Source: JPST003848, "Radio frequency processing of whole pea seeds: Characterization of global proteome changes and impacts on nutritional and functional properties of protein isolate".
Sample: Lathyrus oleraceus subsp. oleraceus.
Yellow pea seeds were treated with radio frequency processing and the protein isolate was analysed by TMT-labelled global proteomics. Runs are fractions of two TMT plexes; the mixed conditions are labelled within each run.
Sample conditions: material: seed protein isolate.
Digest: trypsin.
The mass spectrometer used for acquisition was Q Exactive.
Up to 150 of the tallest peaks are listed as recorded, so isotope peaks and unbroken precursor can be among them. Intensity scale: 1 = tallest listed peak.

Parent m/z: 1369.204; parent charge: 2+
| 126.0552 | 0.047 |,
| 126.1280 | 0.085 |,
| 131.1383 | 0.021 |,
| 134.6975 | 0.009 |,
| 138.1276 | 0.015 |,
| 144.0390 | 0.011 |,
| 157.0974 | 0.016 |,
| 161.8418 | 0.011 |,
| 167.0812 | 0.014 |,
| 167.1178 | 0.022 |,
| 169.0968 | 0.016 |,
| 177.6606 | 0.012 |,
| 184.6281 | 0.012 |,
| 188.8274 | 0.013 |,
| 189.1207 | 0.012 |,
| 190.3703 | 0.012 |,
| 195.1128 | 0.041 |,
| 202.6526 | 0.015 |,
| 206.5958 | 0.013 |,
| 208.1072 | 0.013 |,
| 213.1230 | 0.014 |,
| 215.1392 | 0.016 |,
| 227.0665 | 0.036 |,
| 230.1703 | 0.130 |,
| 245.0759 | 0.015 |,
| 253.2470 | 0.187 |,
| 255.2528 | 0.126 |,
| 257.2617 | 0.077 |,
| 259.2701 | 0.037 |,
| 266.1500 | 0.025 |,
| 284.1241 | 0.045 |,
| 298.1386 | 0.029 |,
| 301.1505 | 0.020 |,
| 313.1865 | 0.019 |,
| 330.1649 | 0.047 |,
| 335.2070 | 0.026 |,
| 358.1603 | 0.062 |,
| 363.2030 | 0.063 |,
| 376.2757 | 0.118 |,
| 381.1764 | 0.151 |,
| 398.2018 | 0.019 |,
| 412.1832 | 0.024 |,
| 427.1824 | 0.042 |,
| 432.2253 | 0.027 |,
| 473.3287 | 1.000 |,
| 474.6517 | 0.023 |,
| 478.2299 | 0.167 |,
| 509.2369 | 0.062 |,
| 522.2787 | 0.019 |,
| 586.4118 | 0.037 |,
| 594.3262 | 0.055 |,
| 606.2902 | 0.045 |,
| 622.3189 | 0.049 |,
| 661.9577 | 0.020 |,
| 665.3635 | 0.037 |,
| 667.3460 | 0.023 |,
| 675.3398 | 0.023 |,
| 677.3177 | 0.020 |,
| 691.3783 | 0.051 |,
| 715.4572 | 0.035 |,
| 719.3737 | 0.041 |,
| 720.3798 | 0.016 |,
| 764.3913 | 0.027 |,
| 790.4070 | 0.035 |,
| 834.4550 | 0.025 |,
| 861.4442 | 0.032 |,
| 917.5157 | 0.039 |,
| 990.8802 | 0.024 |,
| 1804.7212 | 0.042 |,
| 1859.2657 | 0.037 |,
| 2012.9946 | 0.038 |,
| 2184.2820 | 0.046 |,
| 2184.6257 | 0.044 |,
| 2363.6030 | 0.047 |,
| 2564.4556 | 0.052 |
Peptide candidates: {"(ac)-SDLSSPPPADQLAAVTLDSDEIPK(tmt)": "90%"}
Protein: asparagine--tRNA ligase (KIW84_070547, A0A9D4VGH7) | Residues: 2-25 | Taxon: Pisum sativum | Measured neutral mass: 2736.393 Da
Interpreted peaks:
126.1280  tag reporter
131.1383  tag reporter
227.0665  b2-H2O
230.1703  intact tag
245.0759  b2
266.1500  int PPA
284.1241  int PAD
313.1865  int QLA
330.1649  a3
358.1603  b3
363.2030  int PPPA
376.2757  y1
381.1764  int PPAD
412.1832  int PADQ
427.1824  b4-H2O
473.3287  y2
478.2299  int PPPAD
509.2369  int PPADQ
586.4118  y3
606.2902  int PPPADQ
622.3189  int PPADQL
715.4572  y4
917.5157  y6